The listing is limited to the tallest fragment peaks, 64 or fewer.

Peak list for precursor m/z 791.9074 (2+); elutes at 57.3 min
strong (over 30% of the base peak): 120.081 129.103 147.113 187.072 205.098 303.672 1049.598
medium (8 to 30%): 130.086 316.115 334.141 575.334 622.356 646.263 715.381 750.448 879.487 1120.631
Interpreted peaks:
147.11 → y1
622.36 → y5
750.45 → y6
879.49 → y7
1049.60 → y9
1120.63 → y10
205.10 → b2
334.14 → b3
129.10 → y1-H2O
130.09 → y1-NH3
187.07 → int(GE)
316.12 → int(GEE)
120.08 → F immonium
Leading candidate: FGEEAGLEKFNTIK
Match confidence: near certain, 99%
Matched intensity: 72%
Cleavages seen: 8 of 13
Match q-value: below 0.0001
Order not fixed by the main ion series: F1-G2, G6-L7, F10-I13

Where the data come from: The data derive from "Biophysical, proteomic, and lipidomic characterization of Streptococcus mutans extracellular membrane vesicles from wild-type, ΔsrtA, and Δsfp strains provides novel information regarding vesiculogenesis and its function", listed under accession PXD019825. The sample derives from Streptococcus mutans serotype C. Conditions of this sample: material: cytoplasmic membrane; medium: Terleckyj defined medium; genotype: wild type. Protein digestion was performed with trypsin. What were the spectra measured on? Q Exactive HF.